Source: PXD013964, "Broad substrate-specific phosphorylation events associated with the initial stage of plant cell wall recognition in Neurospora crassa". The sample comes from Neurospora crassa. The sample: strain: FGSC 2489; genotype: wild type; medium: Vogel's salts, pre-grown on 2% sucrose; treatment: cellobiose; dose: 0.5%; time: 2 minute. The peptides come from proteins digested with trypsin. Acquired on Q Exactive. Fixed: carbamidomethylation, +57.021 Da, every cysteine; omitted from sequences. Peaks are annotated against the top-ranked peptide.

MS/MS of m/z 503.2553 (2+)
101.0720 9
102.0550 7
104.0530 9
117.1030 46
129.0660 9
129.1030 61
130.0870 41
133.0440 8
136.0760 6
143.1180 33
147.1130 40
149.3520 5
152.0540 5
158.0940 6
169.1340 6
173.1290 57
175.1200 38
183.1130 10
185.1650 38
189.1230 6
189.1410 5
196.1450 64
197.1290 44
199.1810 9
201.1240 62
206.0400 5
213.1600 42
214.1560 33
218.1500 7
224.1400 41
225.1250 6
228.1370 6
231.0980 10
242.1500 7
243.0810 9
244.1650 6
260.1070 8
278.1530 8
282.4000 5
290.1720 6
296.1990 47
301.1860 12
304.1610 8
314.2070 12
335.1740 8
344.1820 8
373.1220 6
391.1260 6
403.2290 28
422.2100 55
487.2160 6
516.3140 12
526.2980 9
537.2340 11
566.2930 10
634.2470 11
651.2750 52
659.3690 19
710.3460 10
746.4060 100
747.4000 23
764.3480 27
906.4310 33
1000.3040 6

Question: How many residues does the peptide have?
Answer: Its length is 9 residues.

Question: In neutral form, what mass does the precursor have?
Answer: Taking the proton mass 1.00728 off the m/z and then multiplying by 2 gives 1004.496 Da.

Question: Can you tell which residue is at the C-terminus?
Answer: Lysine [K].

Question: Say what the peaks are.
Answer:
147.11 y(1)
278.15 y(2)
335.17 y(3)
422.21 y(4)
537.23 y(5)
651.28 y(6)
242.15 b(2)
129.10 y(1)-18
130.09 y(1)-17
634.25 y(6)-17
224.14 b(2)-18
225.13 b(2)-17
566.29 b(5)-18
710.35 b(7)-18
101.07 a(1)
214.16 a(2)
391.13 internal DSGM
104.05 immonium M

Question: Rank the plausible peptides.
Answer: QLINDSGMK
Estimated probability: 99%